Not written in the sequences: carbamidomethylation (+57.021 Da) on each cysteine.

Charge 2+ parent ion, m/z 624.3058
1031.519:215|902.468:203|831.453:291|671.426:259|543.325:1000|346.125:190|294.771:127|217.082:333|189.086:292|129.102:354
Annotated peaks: 543.325 = y5, 671.426 = y6 +K, 831.453 = y7 +C, 1031.519 = y9 +EA, 217.082 = b2 +SE, 346.125 = b3 +E, 189.086 = a2
Candidates, best first:
#1 SEEACKPLGTR - 0.99
Modifications: only the fixed ones; Error: -0.4 ppm; Intensity explained: 79%; Bonds covered: 5 of 10; Observed mass: 1246.597 Da

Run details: Source species: Aspergillus brasiliensis CBS 101740. Experimental condition: strain: CBS 101740; material: conidia; treatment: untreated control; dose: 0 J/cm2. The enzyme used for digestion was trypsin. The data come from Q Exactive HF.